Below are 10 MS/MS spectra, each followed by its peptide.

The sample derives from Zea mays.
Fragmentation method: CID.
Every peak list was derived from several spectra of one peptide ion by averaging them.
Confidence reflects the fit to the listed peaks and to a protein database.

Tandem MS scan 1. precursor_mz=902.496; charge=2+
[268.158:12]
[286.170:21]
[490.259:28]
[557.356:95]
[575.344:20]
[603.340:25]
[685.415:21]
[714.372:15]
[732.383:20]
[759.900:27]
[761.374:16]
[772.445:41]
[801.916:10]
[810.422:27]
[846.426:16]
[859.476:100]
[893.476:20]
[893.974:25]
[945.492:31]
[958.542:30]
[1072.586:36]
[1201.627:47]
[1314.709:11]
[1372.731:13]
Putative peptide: ALTFGIENVSSQPSILK, near certain, 99%
Formula: C81H134N20O26
Intensity explained: 96%
Order taken from the database: A1-L2, F4-G5, P13-K17
Annotated peaks:
b3-H2O+	268.158
b3+	286.170
b5+	490.259
y5+	557.356
a6+	575.344
b6+	603.340
y6+	685.415
b7-H2O+	714.372
b7+	732.383
y14++	759.900
y7+	772.445
y15-NH3++	801.916
y15++	810.422
b8+	846.426
y8+	859.476
precursor-H2O++	893.476
precursor-NH3++	893.974
b9+	945.492
y9+	958.542
y10+	1072.586
y11+	1201.627
y12+	1314.709

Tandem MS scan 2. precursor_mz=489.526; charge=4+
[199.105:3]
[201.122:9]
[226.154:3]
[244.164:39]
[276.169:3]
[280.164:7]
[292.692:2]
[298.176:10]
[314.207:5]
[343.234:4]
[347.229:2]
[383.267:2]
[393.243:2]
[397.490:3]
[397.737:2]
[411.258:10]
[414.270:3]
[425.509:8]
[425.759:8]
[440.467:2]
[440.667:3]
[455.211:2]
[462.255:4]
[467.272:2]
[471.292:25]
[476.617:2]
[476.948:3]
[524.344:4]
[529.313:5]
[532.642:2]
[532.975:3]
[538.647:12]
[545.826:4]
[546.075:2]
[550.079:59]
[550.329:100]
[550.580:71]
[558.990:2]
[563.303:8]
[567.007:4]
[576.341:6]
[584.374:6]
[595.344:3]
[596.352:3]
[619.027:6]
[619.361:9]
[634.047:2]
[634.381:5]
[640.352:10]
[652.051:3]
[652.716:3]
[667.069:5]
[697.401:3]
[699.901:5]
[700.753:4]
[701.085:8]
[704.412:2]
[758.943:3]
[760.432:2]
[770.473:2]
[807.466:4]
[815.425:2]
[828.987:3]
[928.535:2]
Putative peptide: AIREVQKPLEDITDSLK, very likely, 90%
Formula: C85H147N23O29
Intensity explained: 6%
Order taken from the database: A1-Q6, K7-D11, S15-K17
Annotated peaks:
b5-H2O++	276.169
y3+	347.229
y4+	462.255
y5+	563.303
b11++	640.352
b6+	697.401

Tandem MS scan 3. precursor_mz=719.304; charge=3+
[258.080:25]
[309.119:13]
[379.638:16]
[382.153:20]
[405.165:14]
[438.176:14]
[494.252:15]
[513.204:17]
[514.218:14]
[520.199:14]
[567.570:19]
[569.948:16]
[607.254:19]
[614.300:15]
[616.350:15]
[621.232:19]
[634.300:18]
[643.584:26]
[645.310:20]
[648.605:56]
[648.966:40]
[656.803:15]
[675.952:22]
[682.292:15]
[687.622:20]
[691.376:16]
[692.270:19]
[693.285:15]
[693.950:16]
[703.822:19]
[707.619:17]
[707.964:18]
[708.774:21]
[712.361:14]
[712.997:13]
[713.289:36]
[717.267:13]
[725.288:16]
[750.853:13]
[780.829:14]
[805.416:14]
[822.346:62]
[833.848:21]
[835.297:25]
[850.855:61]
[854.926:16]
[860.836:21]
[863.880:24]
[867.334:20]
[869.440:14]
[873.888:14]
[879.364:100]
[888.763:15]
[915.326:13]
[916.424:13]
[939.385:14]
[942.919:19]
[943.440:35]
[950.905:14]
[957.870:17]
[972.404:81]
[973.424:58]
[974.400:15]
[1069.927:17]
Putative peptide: DPWGGPLEIC[Carbamidomethyl]HDSATDDDR, near certain, 99%
Formula: C89H130N26O35S
Intensity explained: 38%
Order taken from the database: D1-P2, P6-L7, E8-S13, D17-R19
Annotated peaks:
y3+	405.165
b4-H2O+	438.176
b5+	513.204
y4+	520.199
y5+	621.232
y17+++	648.605
y6+	692.270
y6+ isotope	693.285
y12-NH3++	708.774
precursor-H2O+++	713.289
y12++	717.267
y14++	822.346
y15++	850.855
b16-H2O++	867.334
y16++	879.364
y17++	972.404

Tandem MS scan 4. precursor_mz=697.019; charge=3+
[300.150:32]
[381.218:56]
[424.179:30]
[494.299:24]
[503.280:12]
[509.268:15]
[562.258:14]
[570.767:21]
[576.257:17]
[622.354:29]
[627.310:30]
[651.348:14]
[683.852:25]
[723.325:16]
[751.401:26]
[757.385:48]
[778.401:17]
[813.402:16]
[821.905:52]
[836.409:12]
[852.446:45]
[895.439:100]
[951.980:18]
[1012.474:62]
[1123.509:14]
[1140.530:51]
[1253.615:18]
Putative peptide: DAIFEFLLQC[Carbamidomethyl]TEQLPHK, near certain, 99%
Formula: C95H145N23O28S
Intensity explained: 92%
Order taken from the database: D1-A2, P15-K17
Annotated peaks:
b3+	300.150
y3+	381.218
int FEF	424.179
y4+	494.299
int EFLL	503.280
y9-NH3++	562.258
y9++	570.767
b5+	576.257
y5+	622.354
y10++	627.310
y11++	683.852
b6+	723.325
y6+	751.401
y12++	757.385
y13++	821.905
b7+	836.409
y7+	852.446
y14++	895.439
y15++	951.980
y8+	1012.474
y9-NH3+	1123.509
y9+	1140.530
y10+	1253.615

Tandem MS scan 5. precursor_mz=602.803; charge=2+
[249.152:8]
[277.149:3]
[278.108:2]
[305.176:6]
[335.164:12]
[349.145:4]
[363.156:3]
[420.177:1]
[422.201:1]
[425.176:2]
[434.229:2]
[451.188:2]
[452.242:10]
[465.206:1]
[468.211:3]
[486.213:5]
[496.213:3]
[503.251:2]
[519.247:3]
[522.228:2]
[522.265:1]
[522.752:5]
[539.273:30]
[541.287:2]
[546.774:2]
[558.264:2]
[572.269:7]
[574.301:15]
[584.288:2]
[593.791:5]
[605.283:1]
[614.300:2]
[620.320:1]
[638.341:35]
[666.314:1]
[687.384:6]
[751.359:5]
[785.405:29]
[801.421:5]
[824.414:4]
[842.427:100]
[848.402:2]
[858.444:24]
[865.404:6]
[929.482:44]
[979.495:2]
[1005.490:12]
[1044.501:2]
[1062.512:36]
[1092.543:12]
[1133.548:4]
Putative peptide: AAGYGFVSFGTK, near certain, 99%
Formula: C57H81N13O16
Intensity explained: 65%
Order taken from the database: G10-K12
Annotated peaks:
int GYG	278.108
y3+	305.176
a4+	335.164
int AGYG	349.145
b4+	363.156
b5+	420.177
int GYGF	425.176
y4-H2O+	434.229
y4+	452.242
y9++	503.251
y10-H2O++	522.752
y5+	539.273
y11-H2O++	558.264
precursor-H2O++	593.791
y6-H2O+	620.320
y6+	638.341
b7+	666.314
y7+	785.405
y8-H2O+	824.414
y8+	842.427
y9+	1005.490
y10-H2O+	1044.501
y10+	1062.512
y11+	1133.548

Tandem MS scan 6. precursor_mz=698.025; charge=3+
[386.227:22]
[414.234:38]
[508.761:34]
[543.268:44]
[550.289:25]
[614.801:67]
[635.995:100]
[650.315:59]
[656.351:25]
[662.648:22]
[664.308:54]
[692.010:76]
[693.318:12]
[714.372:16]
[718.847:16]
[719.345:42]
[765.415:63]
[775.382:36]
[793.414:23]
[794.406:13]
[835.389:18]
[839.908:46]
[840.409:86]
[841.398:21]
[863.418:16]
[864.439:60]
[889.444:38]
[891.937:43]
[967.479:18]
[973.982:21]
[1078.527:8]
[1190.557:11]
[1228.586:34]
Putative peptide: ADKVELHAPDNHGWVLYK, near certain, 99%
Formula: C96H142N26O27
Intensity explained: 83%
Order taken from the database: A1-D2, P9-D10, G13-V15, Y17-K18
Annotated peaks:
a4+	386.227
b4+	414.234
y8++	508.761
b5+	543.268
y10++	614.801
y16+++	635.995
y11++	650.315
b6+	656.351
b12++	664.308
precursor-H2O+++	692.010
y12++	718.847
y6+	765.415
y13++	775.382
b7+	793.414
b7+ isotope	794.406
b15++	835.389
y14++	839.908
y14++ isotope	840.409
b8+	864.439
y15++	889.444
b16++	891.937
b11+	1190.557
y10+	1228.586

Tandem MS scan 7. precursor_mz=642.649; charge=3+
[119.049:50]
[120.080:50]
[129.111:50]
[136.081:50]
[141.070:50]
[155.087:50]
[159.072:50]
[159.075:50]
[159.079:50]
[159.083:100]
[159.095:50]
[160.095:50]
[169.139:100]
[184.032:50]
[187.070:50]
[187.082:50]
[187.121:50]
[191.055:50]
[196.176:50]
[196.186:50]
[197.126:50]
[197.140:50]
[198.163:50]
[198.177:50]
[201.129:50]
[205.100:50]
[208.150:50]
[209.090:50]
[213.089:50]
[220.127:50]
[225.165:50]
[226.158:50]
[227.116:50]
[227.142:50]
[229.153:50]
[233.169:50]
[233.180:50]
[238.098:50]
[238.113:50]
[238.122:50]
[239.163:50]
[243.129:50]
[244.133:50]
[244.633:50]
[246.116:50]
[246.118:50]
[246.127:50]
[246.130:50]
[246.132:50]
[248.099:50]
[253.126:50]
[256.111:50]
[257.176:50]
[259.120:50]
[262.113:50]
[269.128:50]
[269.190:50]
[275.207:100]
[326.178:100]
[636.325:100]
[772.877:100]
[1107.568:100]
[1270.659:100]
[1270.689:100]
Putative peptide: DAPVSWYATDALETMKK, very likely, 90%
Formula: C86H132N20O28S
Intensity explained: 8%
Order taken from the database: D1-A2, P3-Y7, A8-M15
Annotated peaks:
a2+	159.075
b2+	187.070
y2+	275.207
y10+	1107.568

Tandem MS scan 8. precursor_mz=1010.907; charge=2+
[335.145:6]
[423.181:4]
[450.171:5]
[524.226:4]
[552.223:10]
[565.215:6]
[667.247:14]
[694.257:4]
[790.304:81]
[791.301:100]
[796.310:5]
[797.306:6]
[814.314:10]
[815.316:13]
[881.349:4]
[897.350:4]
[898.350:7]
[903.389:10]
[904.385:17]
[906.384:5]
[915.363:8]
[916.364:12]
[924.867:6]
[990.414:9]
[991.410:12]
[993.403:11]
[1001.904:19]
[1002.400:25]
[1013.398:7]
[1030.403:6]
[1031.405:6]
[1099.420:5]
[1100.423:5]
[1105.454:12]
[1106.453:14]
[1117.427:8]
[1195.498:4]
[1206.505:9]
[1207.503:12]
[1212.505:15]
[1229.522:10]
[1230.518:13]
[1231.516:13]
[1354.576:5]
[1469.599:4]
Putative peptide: ATSYEDFTN[Deamidated]SLPEN[Deamidated]DC[Carbamidomethyl]R, near certain, 99%
Formula: C83H121N21O36S
Intensity explained: 68%
Order taken from the database: A1-T2, C16-R17
Annotated peaks:
y2+	335.145
b4+	423.181
y3+	450.171
b5+	552.223
y4+	565.215
b6+	667.247
y5+	694.257
y6+	791.301
b7-H2O+	796.310
b7+	814.314
y14++	881.349
b8-H2O+	897.350
y7+	904.385
b8+	915.363
y15-NH3++	916.364
y15++	924.867
y8+	991.410
precursor-H2O++	1001.904
precursor-NH3++	1002.400
b9-NH3+	1013.398
b9+	1030.403
b9+ isotope	1031.405
b10-H2O+	1099.420
b10-NH3+	1100.423
y9+	1106.453
b10+	1117.427
y10+	1207.503
b11-H2O+	1212.505
b11+	1230.518
b11+ isotope	1231.516
y11+	1354.576
y12+	1469.599

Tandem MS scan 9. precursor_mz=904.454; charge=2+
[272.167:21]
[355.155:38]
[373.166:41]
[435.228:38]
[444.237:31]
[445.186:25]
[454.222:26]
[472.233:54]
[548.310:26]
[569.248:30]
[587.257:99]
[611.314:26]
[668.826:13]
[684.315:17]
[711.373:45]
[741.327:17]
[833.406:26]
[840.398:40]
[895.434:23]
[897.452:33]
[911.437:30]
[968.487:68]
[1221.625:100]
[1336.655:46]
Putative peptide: AATEVDPGVAWYLYPR, near certain, 99%
Formula: C85H122N20O24
Intensity explained: 100%
Order taken from the database: T3-E4, P15-R16
Annotated peaks:
y2+	272.167
b4-H2O+	355.155
b4+	373.166
y3+	435.228
a5+	444.237
int TEVD	445.186
b5-H2O+	454.222
b5+	472.233
y4+	548.310
b6-H2O+	569.248
b6+	587.257
y10++	611.314
y11++	668.826
b7+	684.315
y5+	711.373
b8+	741.327
y14++	833.406
b9+	840.398
precursor-H2O++	895.434
y6+	897.452
b10+	911.437
y7+	968.487
y10+	1221.625
y11+	1336.655

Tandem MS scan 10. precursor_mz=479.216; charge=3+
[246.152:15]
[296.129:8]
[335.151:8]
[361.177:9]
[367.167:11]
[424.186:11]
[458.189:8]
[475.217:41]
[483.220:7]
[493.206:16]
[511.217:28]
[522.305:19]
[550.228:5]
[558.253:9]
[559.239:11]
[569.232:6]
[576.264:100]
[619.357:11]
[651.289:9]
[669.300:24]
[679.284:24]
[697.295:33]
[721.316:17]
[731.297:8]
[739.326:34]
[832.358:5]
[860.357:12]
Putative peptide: ASHAGSWYTNDAR, near certain, 99%
Formula: C61H86N20O21
Intensity explained: 87%
Order taken from the database: A1-H3, A12-R13
Annotated peaks:
y2+	246.152
b3+	296.129
y3+	361.177
b4+	367.167
b5+	424.186
y4-NH3+	458.189
y4+	475.217
a6+	483.220
b6-H2O+	493.206
b6+	511.217
y5-H2O+	558.253
y5-NH3+	559.239
y5+	576.264
a7+	669.300
b7-H2O+	679.284
b7+	697.295
y6-H2O+	721.316
y6+	739.326
a8+	832.358
b8+	860.357